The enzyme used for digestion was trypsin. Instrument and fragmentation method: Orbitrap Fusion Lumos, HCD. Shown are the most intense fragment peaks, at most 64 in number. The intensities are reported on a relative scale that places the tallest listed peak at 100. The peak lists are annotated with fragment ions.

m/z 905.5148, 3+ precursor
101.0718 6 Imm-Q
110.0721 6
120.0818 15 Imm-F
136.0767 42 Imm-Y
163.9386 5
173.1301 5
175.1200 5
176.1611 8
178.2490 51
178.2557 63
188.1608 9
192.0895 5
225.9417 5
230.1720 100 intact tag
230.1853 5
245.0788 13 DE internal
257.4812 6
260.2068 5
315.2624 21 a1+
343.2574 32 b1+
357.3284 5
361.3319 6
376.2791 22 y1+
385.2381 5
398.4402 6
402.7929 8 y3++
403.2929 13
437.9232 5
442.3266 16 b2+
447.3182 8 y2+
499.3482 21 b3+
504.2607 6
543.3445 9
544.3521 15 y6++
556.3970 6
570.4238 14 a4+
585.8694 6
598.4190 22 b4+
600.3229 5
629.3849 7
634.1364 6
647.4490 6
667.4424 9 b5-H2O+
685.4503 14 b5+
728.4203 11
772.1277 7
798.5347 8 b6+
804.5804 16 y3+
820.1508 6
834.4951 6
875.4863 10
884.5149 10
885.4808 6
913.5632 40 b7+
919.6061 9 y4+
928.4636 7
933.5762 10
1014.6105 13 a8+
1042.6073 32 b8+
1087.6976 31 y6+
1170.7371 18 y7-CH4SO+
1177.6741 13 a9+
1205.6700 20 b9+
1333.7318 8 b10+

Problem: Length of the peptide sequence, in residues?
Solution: Length: 18 residues.

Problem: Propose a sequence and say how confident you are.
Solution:
1. (+229.16)-IVGVSLDEYQFM(+15.99)PADK(+229.16)AK(+229.16): 99%

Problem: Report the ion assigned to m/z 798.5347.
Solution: That peak, m/z 798.5347, is b6+: the first 6 residues (IVGVSL), charge 1+.

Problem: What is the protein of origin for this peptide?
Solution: Uncharacterized protein (Dhaf_3720, B8FRH6), residues 63 to 80.

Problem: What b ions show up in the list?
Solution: b1, b2, b3, b4, b5, b6, b7, b8, b9 and b10.

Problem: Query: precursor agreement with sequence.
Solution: A theoretical m/z of 905.5063 puts the error at +9.4 ppm.